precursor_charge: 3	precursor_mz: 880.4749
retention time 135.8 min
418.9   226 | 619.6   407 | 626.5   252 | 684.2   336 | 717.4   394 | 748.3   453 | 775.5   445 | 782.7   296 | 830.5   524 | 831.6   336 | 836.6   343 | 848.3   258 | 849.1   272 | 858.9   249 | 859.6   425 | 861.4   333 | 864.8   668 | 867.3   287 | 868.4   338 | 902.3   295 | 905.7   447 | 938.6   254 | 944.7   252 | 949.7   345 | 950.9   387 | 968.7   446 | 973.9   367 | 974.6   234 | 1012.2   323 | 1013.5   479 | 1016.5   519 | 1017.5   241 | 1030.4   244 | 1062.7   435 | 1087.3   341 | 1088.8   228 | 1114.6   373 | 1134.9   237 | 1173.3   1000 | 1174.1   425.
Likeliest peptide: [TMT6plex]-HIEVQILGDQYGNILHLYER - 0.99
PTMs: a TMT 6/10/11-plex tag on the N-terminus; Precursor mass error: -1.6 ppm; Matched intensity: 35%; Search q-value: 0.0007; Organism: Homo sapiens
Matched peaks:
717.4 y5
830.5 y6 +L
1114.6 y9 +GNI
902.3 y15 2+
1016.5 y17 2+ +VQ
836.6 b5
418.9 b5 2+
949.7 b6 +I
1062.7 b7 +L
849.1 b13 2+
905.7 b14 2+ +I
1030.4 b16 2+ +LH
1087.3 b17 2+ +L
831.6 y6 isotope

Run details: Source organism: Homo sapiens. Proteins were proteolysed with trypsin. The instrument was Orbitrap Fusion, and the fragmentation method was CID. Expect fragment mass errors of up to 0.5 m/z.